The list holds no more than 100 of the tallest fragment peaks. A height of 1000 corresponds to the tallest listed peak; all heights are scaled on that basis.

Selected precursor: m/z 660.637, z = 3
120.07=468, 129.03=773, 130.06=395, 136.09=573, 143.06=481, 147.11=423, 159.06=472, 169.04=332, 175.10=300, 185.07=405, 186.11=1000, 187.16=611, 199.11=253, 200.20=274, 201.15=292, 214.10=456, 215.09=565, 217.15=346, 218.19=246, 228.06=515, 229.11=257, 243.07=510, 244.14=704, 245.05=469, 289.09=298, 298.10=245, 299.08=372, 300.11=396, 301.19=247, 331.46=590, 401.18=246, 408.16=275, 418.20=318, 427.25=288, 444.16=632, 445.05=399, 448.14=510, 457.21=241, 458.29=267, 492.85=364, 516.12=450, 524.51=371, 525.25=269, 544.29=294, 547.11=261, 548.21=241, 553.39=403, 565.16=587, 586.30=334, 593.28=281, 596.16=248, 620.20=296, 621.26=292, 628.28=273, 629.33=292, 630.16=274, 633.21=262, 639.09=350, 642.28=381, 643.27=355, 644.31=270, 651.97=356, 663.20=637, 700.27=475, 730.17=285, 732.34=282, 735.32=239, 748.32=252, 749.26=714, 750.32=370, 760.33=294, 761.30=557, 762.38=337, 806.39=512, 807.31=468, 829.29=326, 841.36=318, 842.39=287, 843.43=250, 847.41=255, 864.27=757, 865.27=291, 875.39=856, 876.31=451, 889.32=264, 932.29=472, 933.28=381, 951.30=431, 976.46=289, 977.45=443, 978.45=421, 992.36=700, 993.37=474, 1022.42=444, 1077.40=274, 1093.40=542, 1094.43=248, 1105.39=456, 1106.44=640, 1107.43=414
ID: YFHVDVNGPSDSPFEGGR
How sure: very strong, 99%
Modified residues: none
Monoisotopic mass: 1978.8810 Da
Intensity explained: 20%
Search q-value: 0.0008
From protein: UBC core domain-containing protein (A0A913XNG2)
Organism: Exaiptasia diaphana
Neutral mass: 1978.889 Da
What each peak is: F immonium at 120.07, y1 at 175.10, y3 at 289.09, y4 at 418.20, b3 at 448.14, y10^2+ at 524.51, y11-H2O^2+ at 544.29, b4 at 547.11, y11^2+ at 553.39, y5 at 565.16, y7 at 749.26, y7 iso1 at 750.32, b6 at 761.30, b6 iso1 at 762.38, y8 at 864.27, y8 iso1 at 865.27, b8 at 932.29, y9 at 951.30, y11 at 1105.39

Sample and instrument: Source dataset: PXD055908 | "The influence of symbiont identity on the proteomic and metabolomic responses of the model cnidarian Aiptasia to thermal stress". Taxonomy: Exaiptasia diaphana. The sample: material: host tissue fraction (symbionts removed). For digestion, trypsin was used. Note that the data were acquired on Orbitrap Fusion Lumos with HCD fragmentation. Fragment m/z values are accurate only to about 0.5.